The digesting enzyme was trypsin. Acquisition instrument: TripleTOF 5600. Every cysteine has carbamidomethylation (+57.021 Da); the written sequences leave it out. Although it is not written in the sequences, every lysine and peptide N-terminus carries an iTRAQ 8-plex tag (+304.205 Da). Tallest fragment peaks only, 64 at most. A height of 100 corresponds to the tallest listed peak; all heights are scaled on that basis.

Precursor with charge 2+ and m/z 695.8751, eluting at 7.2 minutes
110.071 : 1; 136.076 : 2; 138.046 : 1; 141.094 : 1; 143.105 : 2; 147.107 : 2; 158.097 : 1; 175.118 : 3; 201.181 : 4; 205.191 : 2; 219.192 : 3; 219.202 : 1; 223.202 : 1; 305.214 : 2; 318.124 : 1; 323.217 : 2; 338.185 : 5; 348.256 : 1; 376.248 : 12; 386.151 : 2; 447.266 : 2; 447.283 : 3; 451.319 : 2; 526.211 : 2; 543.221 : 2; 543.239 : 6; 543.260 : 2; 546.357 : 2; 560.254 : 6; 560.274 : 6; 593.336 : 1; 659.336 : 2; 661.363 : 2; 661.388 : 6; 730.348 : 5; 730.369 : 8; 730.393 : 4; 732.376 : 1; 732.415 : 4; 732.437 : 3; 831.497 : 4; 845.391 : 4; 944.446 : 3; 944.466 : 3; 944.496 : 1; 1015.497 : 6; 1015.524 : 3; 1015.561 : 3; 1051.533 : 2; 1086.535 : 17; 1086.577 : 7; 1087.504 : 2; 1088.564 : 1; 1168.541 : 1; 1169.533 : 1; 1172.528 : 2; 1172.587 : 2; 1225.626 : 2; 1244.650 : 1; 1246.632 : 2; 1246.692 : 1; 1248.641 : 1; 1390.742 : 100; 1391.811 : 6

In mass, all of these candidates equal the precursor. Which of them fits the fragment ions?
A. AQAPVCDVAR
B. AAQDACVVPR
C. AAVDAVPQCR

Answer C: AAVDAVPQCR.

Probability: 0.99
Explained peaks:
175.118 y1
305.214 cleaved tag
318.124 y2-NH3
348.256 a1
376.248 b1
386.151 PQC internal
447.283 b2
543.239 y4-NH3
546.357 b3
560.254 y4
659.336 y5
661.388 b4
730.369 y6
732.415 b5
831.497 b6
845.391 y7
944.466 y8
1015.497 y9
1390.742 p